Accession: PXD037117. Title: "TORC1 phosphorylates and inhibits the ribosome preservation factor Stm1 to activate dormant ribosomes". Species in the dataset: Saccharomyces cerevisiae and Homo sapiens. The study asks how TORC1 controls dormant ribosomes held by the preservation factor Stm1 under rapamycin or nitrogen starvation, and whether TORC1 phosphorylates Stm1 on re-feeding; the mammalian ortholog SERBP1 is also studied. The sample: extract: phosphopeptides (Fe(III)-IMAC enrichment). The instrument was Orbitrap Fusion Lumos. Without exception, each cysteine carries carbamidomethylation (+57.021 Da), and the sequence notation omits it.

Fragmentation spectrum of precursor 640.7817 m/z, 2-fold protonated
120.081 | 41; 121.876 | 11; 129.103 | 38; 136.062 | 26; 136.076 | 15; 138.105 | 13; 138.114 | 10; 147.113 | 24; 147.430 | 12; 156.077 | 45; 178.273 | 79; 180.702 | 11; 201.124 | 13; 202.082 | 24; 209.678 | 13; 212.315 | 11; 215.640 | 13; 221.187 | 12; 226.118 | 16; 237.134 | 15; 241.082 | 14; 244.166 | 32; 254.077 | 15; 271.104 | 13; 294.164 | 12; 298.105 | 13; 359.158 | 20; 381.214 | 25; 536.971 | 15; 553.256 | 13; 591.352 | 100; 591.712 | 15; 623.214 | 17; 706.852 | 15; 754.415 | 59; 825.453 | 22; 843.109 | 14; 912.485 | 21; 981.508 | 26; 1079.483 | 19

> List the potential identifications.
SNS[Phospho]SAYPLSFK [0.95]

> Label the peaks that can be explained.
591.35 -> y5; 754.42 -> y6; 120.08 -> Imm-F; 129.10 -> y1-H2O; 981.51 -> y9-H3PO4; 381.21 -> y3; 202.08 -> b2; 147.11 -> y1; 825.45 -> y7; 912.49 -> y8; 1079.48 -> y9; 136.08 -> Imm-Y; 201.12 -> int(LS); 271.10 -> b3-H3PO4

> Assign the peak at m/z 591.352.
It is y5 at m/z 591.352: the last 5 residues (PLSFK), charge 1+.

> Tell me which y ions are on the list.
y1, y3, y5, y6, y7, y8 and y9.

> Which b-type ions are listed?
b2.